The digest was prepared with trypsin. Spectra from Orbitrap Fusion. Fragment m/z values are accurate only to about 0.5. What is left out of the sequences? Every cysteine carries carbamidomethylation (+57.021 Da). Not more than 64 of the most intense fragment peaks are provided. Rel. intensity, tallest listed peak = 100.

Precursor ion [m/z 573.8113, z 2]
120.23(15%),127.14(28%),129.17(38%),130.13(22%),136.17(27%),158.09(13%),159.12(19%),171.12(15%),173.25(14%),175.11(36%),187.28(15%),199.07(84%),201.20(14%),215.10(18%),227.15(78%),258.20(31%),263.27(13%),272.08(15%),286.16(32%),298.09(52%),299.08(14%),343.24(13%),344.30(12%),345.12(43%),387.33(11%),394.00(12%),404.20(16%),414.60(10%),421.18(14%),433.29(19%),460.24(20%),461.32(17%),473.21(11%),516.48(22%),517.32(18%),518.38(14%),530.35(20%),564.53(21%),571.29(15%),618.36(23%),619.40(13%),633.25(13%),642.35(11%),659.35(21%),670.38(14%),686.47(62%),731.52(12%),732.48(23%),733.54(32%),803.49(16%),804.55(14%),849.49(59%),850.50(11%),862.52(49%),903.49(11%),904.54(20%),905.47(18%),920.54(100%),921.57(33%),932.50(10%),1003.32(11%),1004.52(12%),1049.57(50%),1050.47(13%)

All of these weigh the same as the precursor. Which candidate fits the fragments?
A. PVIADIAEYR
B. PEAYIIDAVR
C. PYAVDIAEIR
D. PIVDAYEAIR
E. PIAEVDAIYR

Chosen: B (PEAYIIDAVR). b and y ion matches: 2 for A, 11 for B, 3 for C, 3 for D and 3 for E.

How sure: 99%
What each peak is:
* 136.17 = immonium Y
* 158.09 = y1-NH3+
* 175.11 = y1+
* 199.07 = a2+
* 227.15 = b2+
* 298.09 = b3+
* 345.12 = y3+
* 433.29 = a4+
* 460.24 = y4+
* 659.35 = a6+
* 686.47 = y6+
* 849.49 = y7+
* 850.50 = y7+ 13C
* 903.49 = y8-NH3+
* 920.54 = y8+
* 921.57 = y8+ 13C
* 1049.57 = y9+
* 1050.47 = y9+ 13C